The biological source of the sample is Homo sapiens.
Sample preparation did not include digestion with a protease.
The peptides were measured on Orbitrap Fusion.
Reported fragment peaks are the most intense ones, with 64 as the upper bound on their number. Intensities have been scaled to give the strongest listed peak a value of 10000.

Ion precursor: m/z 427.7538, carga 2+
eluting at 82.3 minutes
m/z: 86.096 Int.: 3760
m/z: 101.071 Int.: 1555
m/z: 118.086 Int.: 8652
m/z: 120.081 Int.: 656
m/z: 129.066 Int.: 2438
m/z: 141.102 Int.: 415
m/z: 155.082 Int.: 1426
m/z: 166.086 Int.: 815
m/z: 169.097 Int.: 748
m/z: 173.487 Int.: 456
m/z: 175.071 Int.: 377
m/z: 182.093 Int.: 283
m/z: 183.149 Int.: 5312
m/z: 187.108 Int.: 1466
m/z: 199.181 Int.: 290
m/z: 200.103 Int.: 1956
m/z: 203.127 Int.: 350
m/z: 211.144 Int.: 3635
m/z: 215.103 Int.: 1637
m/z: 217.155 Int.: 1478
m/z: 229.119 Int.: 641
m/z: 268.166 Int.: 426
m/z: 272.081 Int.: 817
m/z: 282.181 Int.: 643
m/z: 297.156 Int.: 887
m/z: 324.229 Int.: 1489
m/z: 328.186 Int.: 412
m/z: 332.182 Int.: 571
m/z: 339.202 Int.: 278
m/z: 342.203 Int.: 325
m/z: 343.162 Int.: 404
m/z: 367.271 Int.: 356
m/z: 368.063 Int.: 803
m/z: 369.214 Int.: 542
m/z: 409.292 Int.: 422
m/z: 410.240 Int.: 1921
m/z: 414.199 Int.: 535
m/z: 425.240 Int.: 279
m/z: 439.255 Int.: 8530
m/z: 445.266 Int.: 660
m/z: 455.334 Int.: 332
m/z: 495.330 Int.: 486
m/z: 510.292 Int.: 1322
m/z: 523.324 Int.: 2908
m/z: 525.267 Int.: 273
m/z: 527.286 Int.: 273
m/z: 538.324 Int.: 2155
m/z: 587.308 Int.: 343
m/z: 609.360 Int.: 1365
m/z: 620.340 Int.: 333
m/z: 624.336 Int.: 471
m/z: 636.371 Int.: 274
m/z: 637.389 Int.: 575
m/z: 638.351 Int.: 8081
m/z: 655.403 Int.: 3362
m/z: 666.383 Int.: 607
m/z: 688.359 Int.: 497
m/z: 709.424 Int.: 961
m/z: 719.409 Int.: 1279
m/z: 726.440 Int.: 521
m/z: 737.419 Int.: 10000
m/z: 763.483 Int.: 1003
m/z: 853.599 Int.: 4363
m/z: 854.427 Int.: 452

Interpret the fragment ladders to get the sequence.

The 2+ precursor ion, m/z 427.7538, has neutral mass 853.493 Da.

Take water plus a proton (19.018) as the start and read the y series from the C-terminus:
y1 118.086: +99.068 = V
y2 217.155: +99.069 = V
y3 332.182: +115.027 = D
y4 445.266: +113.084 = L/I
y6 655.403: +210.137 = a mass that would fit L/I + P
y7 726.440: +71.037 = A
Subtracting the last y ion from MH+: 128.06 = a mass that would fit Q, or A + G

b series | from N-terminus | start H+ (1.007):
b(n) 129.066: +128.059 = a mass that would fit Q, or A + G
b(n) 200.103: +71.037 = A
b(n) 297.156: +97.053 = P
b(n) 410.240: +113.084 = L/I
b(n) 523.324: +113.084 = L/I
b(n) 638.351: +115.027 = D
b(n) 737.419: +99.068 = V
Last b ion to whole peptide (MH+, less water): 99.07 = V

From these steps alone: {128.059}APLLDVV. Mass does not tell L from I, so L stands for either.

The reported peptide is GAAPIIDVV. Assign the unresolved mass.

GA weighs 128.059, for the gap of 128.059.
The whole peptide comes to 853.491 Da, against 853.493 measured.

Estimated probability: 99%
Assignments:
118.09  y1
217.16  y2
332.18  y3
445.27  y4
655.40  y6
726.44  y7
129.07  b2
200.10  b3
297.16  b4
410.24  b5
523.32  b6
638.35  b7
737.42  b8
637.39  y6-H2O
182.09  b3-H2O
620.34  b7-H2O
719.41  b8-H2O
101.07  a2
495.33  a6
709.42  a8
141.10  internal AP-CO
169.10  internal AP
183.15  internal PI-CO
187.11  internal DV-CO
211.14  internal PI
215.10  internal DV
229.12  internal ID
282.18  internal API
324.23  internal PII
328.19  internal IDV
342.20  internal IID
439.26  internal PIID
538.32  internal PIIDV
86.10  Imm-L/I